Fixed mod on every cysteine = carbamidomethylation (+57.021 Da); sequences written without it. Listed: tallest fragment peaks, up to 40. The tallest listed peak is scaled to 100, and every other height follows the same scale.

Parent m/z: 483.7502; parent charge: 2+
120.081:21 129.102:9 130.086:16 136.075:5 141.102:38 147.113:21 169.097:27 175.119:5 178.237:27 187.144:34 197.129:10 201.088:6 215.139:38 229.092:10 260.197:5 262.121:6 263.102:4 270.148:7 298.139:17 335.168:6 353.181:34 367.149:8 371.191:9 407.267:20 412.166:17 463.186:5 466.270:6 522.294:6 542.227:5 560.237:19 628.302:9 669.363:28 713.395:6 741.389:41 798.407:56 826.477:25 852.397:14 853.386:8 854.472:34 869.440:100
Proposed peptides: {"PAEFDFLK": "near certain, 99%"}
Monoisotopic mass: 965.4858 Da
Matched intensity: 54%
Bond coverage: 7 of 7
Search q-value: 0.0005
Protein match: Endoribonuclease Dicer (LOC113498214, A0A7E5W011)
Location: 819-826
Organism: Trichoplusia ni
Marked peaks: imm. F = 120.081, y1-18 = 129.102, y1-17 = 130.086, a2 = 141.102, y1 = 147.113, b2 = 169.097, internal AE = 201.088, y2 = 260.197, internal FD = 263.102, a3 = 270.148, b3 = 298.139, y3 = 407.267, internal AEFD = 463.186, y4 = 522.294, b5-18 = 542.227, b5 = 560.237, y5 = 669.363, y6 = 798.407, y7 = 869.440

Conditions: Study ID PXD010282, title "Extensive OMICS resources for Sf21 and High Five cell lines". Species in the dataset: Spodoptera frugiperda and Trichoplusia ni. Recorded for this sample: strain: High Five; material: cells; extract: tryptic peptides, high pH reversed-phase prefractionated; method: MaxQuant Andromeda peak list, HCD FTMS. Protease used: trypsin. The peak lists were processed by MaxQuant, which moves fragments of known charge to their 1+ m/z.